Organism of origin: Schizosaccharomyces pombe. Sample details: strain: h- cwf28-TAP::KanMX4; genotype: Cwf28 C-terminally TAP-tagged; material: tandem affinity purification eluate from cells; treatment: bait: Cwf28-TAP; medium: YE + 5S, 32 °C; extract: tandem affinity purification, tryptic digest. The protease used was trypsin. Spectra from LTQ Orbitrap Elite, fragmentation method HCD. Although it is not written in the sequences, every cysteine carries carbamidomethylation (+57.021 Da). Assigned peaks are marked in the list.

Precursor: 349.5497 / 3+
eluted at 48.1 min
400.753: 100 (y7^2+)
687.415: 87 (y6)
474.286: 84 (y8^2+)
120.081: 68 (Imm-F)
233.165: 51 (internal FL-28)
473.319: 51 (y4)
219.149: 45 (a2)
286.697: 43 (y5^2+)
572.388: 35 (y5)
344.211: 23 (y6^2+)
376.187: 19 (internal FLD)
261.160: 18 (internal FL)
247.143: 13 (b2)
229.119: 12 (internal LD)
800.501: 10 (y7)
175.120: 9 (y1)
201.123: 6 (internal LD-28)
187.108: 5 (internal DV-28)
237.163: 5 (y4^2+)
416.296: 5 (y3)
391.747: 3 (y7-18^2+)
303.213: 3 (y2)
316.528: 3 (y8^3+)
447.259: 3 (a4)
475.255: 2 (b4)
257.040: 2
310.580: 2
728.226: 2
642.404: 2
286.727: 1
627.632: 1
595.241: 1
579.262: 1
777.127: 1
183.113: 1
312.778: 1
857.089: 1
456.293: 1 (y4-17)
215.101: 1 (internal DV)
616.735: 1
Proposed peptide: VFLDVGLKR [99%]
Modifications: none
Calculated mass: 1045.6284 Da
Bonds covered: 8 of 8
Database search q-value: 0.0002
Precursor neutral mass: 1045.627 Da
Order taken from the database: none